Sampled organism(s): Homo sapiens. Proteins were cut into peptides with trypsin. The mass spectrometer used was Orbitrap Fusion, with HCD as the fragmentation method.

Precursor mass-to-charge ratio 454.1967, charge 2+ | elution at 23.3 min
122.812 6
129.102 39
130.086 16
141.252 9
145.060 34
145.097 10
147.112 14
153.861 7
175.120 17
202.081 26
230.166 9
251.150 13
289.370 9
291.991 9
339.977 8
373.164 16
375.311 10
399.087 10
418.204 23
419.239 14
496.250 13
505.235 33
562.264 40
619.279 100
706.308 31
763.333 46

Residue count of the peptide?
The peptide has 11 residues.

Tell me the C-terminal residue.
R, arginine.

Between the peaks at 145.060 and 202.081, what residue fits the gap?
It works out to 57.021, which fits glycine (G) (residue mass 57.021).

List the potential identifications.
SGGSGGSGGER, 0.99

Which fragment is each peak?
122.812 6 ?
129.102 39 ?
130.086 16 ?
141.252 9 ?
145.060 34 b2
145.097 10 ?
147.112 14 ?
153.861 7 ?
175.120 17 y1
202.081 26 b3
230.166 9 ?
251.150 13 ?
289.370 9 ?
291.991 9 ?
339.977 8 ?
373.164 16 y9-H2O++
375.311 10 ?
399.087 10 ?
418.204 23 y4
419.239 14 ?
496.250 13 ?
505.235 33 y5
562.264 40 y6
619.279 100 y7
706.308 31 y8
763.333 46 y9

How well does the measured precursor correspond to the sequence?
The theoretical m/z is 454.1968, which gives an error of -0.3 ppm.

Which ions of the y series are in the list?
y1, y4, y5, y6, y7, y8 and y9.